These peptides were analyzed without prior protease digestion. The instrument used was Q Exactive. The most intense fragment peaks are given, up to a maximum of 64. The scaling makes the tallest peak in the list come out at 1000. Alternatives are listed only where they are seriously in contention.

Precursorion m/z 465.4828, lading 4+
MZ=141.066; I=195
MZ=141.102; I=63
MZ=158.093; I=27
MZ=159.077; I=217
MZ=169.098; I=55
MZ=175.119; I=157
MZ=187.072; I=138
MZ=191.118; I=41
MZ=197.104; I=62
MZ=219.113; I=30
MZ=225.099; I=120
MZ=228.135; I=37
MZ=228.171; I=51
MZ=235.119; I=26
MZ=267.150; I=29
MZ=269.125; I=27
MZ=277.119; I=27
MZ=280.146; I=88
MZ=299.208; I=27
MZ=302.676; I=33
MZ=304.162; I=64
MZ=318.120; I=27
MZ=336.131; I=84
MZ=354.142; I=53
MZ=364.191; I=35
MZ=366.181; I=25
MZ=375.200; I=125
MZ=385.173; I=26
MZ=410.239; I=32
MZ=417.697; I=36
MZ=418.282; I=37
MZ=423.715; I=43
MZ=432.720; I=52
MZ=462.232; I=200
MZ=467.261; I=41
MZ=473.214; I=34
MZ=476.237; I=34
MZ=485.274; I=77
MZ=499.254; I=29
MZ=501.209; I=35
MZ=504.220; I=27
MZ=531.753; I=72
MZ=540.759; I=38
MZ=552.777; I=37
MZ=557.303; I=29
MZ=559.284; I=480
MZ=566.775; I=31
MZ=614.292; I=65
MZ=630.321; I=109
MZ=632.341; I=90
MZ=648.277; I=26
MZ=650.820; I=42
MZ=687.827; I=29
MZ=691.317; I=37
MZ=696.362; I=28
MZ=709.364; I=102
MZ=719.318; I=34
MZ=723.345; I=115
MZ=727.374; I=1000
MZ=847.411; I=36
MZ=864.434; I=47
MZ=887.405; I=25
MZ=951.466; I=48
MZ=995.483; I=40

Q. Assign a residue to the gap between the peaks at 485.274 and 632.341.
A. Observed difference: 147.067. Matching residue: phenylalanine (F). Residue mass: 147.068.

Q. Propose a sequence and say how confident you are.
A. GEVKAFFESHPAPSAER
Est. probability: 99%
Other contenders: none close

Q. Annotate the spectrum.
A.
y1 175.119
y2 304.162
y3 375.200
y4 462.232
y5 559.284
y5 2+ 280.146
y6 630.321
y7 727.374
y7 2+ 364.191
y8 864.434
y8 2+ 432.720
y9 951.466
y9 2+ 476.237
y10 2+ 540.759
y11 2+ 614.292
y12 2+ 687.827
y13 2+ 723.345
b2 187.072
b5 485.274
b6 632.341
b9 995.483
b10 2+ 566.775
b12 2+ 650.820
y1-NH3 158.093
y7-H2O 709.364
y8-NH3 847.411
y8-H2O 2+ 423.715
y10-H2O 2+ 531.753
b5-H2O 467.261
a2 159.077
PA-CO internal 141.102
PA internal 169.098
AF-CO internal 191.118
SH-CO internal 197.104
AF internal 219.113
SH internal 225.099
VK internal 228.171
HP internal 235.119
FE internal 277.119
VKA internal 299.208
ESH-H2O internal 336.131
ESH internal 354.142
AFF internal 366.181
PSAE internal 385.173
FESH internal 501.209

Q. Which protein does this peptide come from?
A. Puromycin-sensitive aminopeptidase (Npepps, Q11011, Mus musculus), residues 867 to 883.

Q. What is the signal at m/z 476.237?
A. m/z 476.237 is labelled y9 2+, which refers to the last 9 residues (SHPAPSAER), charge 2+.